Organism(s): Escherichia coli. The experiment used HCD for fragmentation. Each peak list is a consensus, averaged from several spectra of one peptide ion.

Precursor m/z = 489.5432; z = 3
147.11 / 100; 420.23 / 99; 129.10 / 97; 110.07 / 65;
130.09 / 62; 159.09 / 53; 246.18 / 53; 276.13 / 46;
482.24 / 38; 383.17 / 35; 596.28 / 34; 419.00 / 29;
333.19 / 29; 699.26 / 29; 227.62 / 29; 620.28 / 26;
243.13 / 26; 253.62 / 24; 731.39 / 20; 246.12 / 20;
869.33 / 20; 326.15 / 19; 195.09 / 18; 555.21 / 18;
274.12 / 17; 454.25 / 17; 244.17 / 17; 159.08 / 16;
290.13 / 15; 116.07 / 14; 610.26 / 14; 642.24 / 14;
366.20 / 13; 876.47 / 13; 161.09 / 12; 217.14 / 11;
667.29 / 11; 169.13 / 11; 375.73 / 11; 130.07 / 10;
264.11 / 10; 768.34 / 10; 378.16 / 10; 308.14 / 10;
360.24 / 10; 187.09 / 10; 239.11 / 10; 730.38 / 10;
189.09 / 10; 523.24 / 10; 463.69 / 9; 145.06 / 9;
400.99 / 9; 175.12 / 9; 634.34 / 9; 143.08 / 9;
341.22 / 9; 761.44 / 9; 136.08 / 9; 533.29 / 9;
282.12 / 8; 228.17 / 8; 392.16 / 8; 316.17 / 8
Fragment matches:
m/z 147.11: y1
m/z 333.19: y2
m/z 420.23: y3
m/z 523.24: y4
m/z 610.26: y5
m/z 667.29: y6
m/z 768.34: y7
m/z 189.09: b2
m/z 326.15: b3
m/z 383.17: b4
m/z 482.24: b5
m/z 596.28: b6
m/z 129.10: y1-H2O
m/z 130.09: y1-NH3
m/z 316.17: y2-NH3
m/z 308.14: b3-H2O
m/z 290.13: b6-NH3 2+
m/z 392.16: b8-NH3 2+
m/z 463.69: b10-H2O 2+
m/z 161.09: a2
m/z 454.25: a5
m/z 145.06: internal-GS
m/z 159.08: internal-TG
m/z 195.09: internal-HG
m/z 239.11: internal-TH
m/z 246.12: internal-SW-CO
m/z 274.12: internal-SW
m/z 110.07: imm. H
m/z 159.09: imm. W
Peptide call: STHGVNCTGSCSWK (0.99)
Mods: none | Molecular formula: C59H91N19O21S2 | Intensity explained: 60% | Cleavages seen: 12 of 13